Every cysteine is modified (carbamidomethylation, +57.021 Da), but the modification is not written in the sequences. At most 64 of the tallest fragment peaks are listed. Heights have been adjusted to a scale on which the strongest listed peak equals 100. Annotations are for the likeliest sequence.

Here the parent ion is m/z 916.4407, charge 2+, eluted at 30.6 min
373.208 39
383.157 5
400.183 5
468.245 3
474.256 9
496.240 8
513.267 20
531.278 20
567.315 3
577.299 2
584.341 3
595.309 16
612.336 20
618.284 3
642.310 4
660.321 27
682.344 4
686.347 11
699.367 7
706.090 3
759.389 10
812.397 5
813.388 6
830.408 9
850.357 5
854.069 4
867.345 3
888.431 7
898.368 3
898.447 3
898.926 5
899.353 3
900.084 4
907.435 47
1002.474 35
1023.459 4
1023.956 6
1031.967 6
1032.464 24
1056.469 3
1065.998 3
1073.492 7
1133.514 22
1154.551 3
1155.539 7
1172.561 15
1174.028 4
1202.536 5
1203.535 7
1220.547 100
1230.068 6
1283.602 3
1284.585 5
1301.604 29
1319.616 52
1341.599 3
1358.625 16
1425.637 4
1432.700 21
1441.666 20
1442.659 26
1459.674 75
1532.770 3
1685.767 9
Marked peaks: 373.208 y3, 383.157 b4-NH3, 400.183 b4, 474.256 y4, 496.240 b5-NH3, 513.267 b5, 531.278 y5, 584.341 a6, 595.309 b6-NH3, 612.336 b6, 642.310 y6-H2O, 660.321 y6, 682.344 b7-NH3, 699.367 b7, 759.389 y7, 812.397 b8-H2O, 813.388 b8-NH3, 830.408 b8, 888.431 y8, 907.435 prec-H2O 2+, 1002.474 y9, 1056.469 b10-NH3, 1073.492 b10, 1133.514 y10, 1154.551 b11-H2O, 1155.539 b11-NH3, 1172.561 b11, 1202.536 y11-H2O, 1203.535 y11-H2O isotope, 1220.547 y11, 1283.602 b12-H2O, 1284.585 b12-NH3, 1301.604 b12, 1319.616 y12, 1341.599 b13-NH3, 1358.625 b13, 1432.700 y13, 1441.666 b14-H2O, 1442.659 b14-NH3, 1459.674 b14, 1685.767 b16
Best match: GNEVIVSMNEVEGTPEK, 99%
Mods: none
Formula: C76H126N20O30S
Precursor error: -0.1 ppm
Intensity explained: 87%
Backbone bonds with an ion: 12 of 16
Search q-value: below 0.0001
Precursor neutral mass: 1830.867 Da
Residues whose order the peaks leave open: G1-V4, P15-E16

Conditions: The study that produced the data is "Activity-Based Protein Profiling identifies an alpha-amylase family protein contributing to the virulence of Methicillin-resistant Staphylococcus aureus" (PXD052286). The specimen is from Staphylococcus aureus. Sample details: strain: USA300 JE2; material: cells; medium: tryptic soy agar with 100 mM MgCl2; time: 24 h growth; extract: streptavidin enrichment of probe-labelled proteins. Digested with trypsin. Mass spectrometer LTQ Orbitrap, fragmentation CID.